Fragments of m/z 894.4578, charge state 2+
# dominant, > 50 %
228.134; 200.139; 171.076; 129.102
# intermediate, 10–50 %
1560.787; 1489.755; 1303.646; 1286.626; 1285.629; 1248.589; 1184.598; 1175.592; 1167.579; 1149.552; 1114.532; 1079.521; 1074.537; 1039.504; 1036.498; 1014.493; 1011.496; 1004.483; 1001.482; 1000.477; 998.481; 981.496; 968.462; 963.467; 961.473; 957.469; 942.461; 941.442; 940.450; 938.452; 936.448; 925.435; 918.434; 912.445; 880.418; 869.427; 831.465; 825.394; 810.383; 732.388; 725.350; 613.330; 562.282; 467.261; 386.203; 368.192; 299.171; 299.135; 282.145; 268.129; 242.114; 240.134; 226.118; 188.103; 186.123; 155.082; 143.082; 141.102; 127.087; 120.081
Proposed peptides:
  NIASVQTNEVGLKQADT | 99%
Mods: none; Molecular formula: C74H126N22O29; Mass error: -2.8 ppm; Intensity explained: 43%; Organism: Homo sapiens; Precursor neutral mass: 1786.901 Da; Residues the ladder does not order: N1-I2, N8-E9, G11-L12, K13-T17
Marked peaks: 200.139 [a2]; 228.134 [b2]; 282.145 [b3-NH3]; 299.171 [b3]; 368.192 [b4-H2O]; 386.203 [b4]; 467.261 [b5-H2O]; 562.282 [y5]; 613.330 [b6]; 732.388 [y7]; 831.465 [y8]; 957.469 [b9]; 1039.504 [b10-NH3]; 1074.537 [y10]; 1175.592 [y11]; 1285.629 [y12-H2O]; 1286.626 [y12-NH3]; 1303.646 [y12]; 1489.755 [y14]; 1560.787 [y15]

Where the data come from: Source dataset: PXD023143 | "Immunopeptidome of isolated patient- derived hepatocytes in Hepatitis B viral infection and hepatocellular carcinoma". The sample under study is from Homo sapiens. Recorded for this sample: extract: HLA-I bound peptides (immunoprecipitation). Was there a digestion step? No, the peptides were measured without protease treatment. The instrument was Orbitrap Fusion Lumos, and the fragmentation method was HCD.